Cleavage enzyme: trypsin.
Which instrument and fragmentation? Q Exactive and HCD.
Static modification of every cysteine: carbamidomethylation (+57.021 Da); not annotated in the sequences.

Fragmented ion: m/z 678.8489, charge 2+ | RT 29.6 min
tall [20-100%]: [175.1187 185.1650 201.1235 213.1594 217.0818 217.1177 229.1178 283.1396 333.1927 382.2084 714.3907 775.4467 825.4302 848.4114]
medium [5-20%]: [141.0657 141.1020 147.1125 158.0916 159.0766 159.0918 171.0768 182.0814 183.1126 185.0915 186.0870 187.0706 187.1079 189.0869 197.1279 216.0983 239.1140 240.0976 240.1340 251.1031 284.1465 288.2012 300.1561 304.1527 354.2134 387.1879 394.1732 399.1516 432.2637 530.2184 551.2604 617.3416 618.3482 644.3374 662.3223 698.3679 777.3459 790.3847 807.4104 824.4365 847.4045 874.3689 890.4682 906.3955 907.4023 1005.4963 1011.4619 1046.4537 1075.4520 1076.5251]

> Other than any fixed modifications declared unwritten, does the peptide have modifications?
No.

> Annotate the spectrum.
147.1125 (y1), 333.1927 (y2), 432.2637 (y3), 617.3416 (y5), 714.3907 (y6), 229.1178 (b2), 300.1561 (b3), 387.1879 (b4), 825.4302 (y7-NH3), 201.1235 (a2), 283.1396 (QPG internal), 382.2084 (PGQV internal), 159.0918 (immonium W)

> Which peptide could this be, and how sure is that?
1. IDASQQPGQVWK (confident, 99%)

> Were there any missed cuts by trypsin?
No site was missed.

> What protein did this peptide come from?
Adenylate kinase (ADK1, A0A175WAX1), residues 236 to 247.

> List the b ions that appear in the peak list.
b2, b3 and b4.